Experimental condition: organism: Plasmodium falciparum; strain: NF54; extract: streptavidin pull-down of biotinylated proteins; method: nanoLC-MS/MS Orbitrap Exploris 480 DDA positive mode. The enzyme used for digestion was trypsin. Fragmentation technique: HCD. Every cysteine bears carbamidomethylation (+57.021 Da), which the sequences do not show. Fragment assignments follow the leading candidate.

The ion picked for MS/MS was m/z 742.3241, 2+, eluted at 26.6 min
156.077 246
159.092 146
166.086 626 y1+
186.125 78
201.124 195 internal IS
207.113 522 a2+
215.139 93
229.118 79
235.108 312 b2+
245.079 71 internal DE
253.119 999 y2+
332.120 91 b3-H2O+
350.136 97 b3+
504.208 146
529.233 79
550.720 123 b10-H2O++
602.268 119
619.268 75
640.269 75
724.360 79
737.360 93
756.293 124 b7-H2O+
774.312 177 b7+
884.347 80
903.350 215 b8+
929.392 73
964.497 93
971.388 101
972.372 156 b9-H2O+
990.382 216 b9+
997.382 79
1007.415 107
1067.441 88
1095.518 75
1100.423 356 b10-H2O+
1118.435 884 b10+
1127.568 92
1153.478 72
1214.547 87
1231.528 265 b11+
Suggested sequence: FSDEGTHESQISF
Certainty: 99%
Modified residues: none; Molecular formula: C64H90N16O25; Monoisotopic mass: 1482.6263 Da; Precursor error: +4.9 ppm; Share of listed intensity explained: 71%; Bonds covered: 8 of 12; Observed mass: 1482.634 Da; Peptide ends: one end was not made by the enzyme; Residues the ladder does not order: F1-S2, E4-H7